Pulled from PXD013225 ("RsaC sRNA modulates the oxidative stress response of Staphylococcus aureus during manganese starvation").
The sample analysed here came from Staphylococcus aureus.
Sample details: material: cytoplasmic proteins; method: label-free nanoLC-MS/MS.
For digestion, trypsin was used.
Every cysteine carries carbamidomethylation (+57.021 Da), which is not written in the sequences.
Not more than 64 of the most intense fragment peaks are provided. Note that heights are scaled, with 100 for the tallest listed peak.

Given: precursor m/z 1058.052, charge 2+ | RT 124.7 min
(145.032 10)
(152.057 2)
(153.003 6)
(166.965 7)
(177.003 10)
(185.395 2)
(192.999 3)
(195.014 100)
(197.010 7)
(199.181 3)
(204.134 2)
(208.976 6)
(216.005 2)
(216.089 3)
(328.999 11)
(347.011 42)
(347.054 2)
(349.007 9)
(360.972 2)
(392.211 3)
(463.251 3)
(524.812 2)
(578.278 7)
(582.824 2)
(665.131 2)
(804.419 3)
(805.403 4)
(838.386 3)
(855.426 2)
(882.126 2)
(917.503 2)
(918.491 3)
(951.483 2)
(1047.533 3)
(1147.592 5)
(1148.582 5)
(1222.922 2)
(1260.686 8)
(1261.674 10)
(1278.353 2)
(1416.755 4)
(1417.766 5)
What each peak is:
| m/z | ion |
|---|---|
| 204.134 | y2 |
| 392.211 | y4 |
| 463.251 | y5 |
| 804.419 | y9 |
| 917.503 | y10 |
| 1147.592 | y12 |
| 1260.686 | y13 |
| 1416.755 | y15 |
| 855.426 | b8 |
| 838.386 | b8-NH3 |
| 951.483 | b9-NH3 |
| 199.181 | a2 |
| 1417.766 | y15 iso1 |
Call: ILDNNEGVLTELGAVNASTGK
Estimated probability: 90%
Intensity explained: 14% | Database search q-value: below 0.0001